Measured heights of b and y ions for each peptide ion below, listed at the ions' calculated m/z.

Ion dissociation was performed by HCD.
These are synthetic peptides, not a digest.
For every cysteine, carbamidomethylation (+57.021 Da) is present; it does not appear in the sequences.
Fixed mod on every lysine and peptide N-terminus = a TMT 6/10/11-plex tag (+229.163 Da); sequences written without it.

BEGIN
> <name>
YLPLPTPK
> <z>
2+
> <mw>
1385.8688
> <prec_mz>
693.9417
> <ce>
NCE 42
376.276/11 = y1
393.234/87 = b1
473.328/100 = y2
506.318/45 = b2
574.376/6 = y3
603.370/6 = b3
671.429/42 = y4
716.454/11 = b4
784.513/5 = y5
881.566/10 = y6
914.555/2 = b6
994.650/2 = y7
END

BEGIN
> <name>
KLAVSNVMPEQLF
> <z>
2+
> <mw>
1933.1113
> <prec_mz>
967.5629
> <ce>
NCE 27
166.086/6 = y1
279.170/3 = y2
407.229/9 = y3
536.350/15 = b6 2+
585.884/59 = b7 2+
587.428/6 = b1
633.324/69 = y5
651.404/100 = b8 2+
699.931/3 = b9 2+
771.549/5 = b3
828.481/57 = b11 2+
870.618/9 = b4
885.023/36 = b12 2+
957.650/3 = b5
1071.693/7 = b6
1170.761/20 = b7
1301.802/50 = b8
1527.897/2 = b10
END

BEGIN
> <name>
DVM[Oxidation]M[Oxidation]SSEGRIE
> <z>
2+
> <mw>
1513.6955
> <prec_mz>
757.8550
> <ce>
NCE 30
148.060/6 = y1
261.145/23 = y2
345.197/83 = b1
444.266/38 = b2
474.267/100 = y4
591.301/11 = b3
603.310/8 = y5
627.786/54 = b9 2+
684.328/35 = b10 2+
690.342/23 = y6
738.336/8 = b4
777.374/18 = y7
825.368/6 = b5
912.400/5 = b6
924.409/8 = y8
1041.443/12 = b7
1170.513/10 = y10
END

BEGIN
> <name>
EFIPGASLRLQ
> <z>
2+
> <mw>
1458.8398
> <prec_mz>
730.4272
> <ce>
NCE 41
147.076/10 = y1
260.160/7 = y2
359.213/73 = b1
416.262/3 = y3
421.248/1 = y8 2+
506.281/100 = b2
529.346/5 = y4
600.851/14 = b9 2+
616.378/5 = y5
619.365/78 = b3
657.393/2 = b10 2+
687.415/3 = y6
716.418/2 = b4
744.436/8 = y7
773.440/13 = b5
841.489/88 = y8
844.477/13 = b6
931.509/13 = b7
954.573/13 = y9
1044.593/5 = b8
1101.641/24 = y10
END

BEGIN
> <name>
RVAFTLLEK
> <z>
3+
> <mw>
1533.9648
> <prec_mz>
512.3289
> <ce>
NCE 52
193.639/51 = b1 2+
243.174/9 = b2 2+
278.692/20 = b3 2+
352.226/16 = b4 2+
376.276/100 = y1
386.271/41 = b1
402.750/23 = b5 2+
485.340/11 = b2
505.318/93 = y2
556.377/20 = b3
618.402/37 = y3
703.445/12 = b4
731.486/8 = y4
804.493/19 = b5
832.534/4 = y5
917.577/6 = b6
END

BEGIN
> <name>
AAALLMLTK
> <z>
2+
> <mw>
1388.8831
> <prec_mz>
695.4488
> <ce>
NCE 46
301.207/49 = b1
372.244/63 = b2
376.276/24 = y1
443.282/100 = b3
477.323/23 = y2
556.366/79 = b4
590.407/14 = y3
669.450/49 = b5
721.448/11 = y4
800.490/14 = b6
834.532/7 = y5
913.574/3 = b7
947.616/3 = y6
1018.653/2 = y7
1089.690/1 = y8
END

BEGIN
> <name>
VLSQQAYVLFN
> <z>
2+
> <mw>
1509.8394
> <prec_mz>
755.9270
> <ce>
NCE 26
133.061/9 = y1
280.129/38 = y2
442.323/3 = b2
492.282/4 = y4
529.355/1 = b3
655.345/2 = y5
657.413/7 = b4
785.472/12 = b5
856.509/72 = b6
1019.572/79 = b7
1118.641/100 = b8
1231.725/62 = b9
1378.793/2 = b10
END

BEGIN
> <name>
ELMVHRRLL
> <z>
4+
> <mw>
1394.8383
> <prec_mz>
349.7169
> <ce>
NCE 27
347.727/27 = y5 2+
359.213/63 = b1
397.261/100 = y6 2+
401.287/1 = y3
422.255/1 = b8 3+
462.782/67 = y7 2+
472.297/39 = b2
519.324/4 = y8 2+
603.337/5 = b3
END